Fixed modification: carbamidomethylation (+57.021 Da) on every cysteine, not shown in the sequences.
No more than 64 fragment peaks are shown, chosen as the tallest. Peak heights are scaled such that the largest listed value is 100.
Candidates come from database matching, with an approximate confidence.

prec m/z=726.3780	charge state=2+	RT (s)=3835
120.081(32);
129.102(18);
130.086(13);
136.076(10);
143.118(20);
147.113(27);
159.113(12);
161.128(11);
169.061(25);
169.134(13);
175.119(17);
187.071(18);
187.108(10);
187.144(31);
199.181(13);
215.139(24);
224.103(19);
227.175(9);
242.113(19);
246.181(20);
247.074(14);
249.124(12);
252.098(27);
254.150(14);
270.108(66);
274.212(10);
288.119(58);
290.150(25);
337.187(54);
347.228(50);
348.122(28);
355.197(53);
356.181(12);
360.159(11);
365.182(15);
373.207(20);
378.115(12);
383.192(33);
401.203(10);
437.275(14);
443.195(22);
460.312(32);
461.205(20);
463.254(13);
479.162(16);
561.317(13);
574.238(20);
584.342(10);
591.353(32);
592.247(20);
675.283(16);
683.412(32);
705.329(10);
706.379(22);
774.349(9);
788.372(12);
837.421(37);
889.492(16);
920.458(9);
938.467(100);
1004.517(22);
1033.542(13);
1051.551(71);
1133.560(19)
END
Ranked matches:
* EGTILTMDMLTVK - high, 99%
PTMs: none
Formula: C62H110N14O21S2
Error: +0.2 ppm
Share of listed intensity explained: 57%
Protein's organism: Homo sapiens
Order taken from the database: E1-G2
Ions assigned: 129.102 -> y1-H2O | 130.086 -> y1-NH3 | 147.113 -> y1 | 169.061 -> b2-H2O | 187.071 -> b2 | 187.144 -> internal TI-CO | 199.181 -> internal IL-CO | 215.139 -> internal TI | 227.175 -> internal IL | 246.181 -> y2 | 247.074 -> internal MD | 270.108 -> b3-H2O | 288.119 -> b3 | 347.228 -> y3 | 348.122 -> internal TMD | 360.159 -> internal DML | 373.207 -> a4 | 378.115 -> internal MDM | 383.192 -> b4-H2O | 401.203 -> b4 | 460.312 -> y4 | 461.205 -> internal LTMD | 479.162 -> internal TMDM | 591.353 -> y5 | 706.379 -> y6 | 837.421 -> y7 | 920.458 -> y8-H2O | 938.467 -> y8 | 1033.542 -> y9-H2O | 1051.551 -> y9

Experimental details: The sample was prepared from Homo sapiens. Conditions of this sample: clinical group: histologically normal; time: adult; material: CD4+ T cells; extract: basic reversed-phase peptide fractionation; method: basic reversed-phase fractionation, LTQ Orbitrap Elite; fraction: 17. For these spectra the fragmentation method was HCD.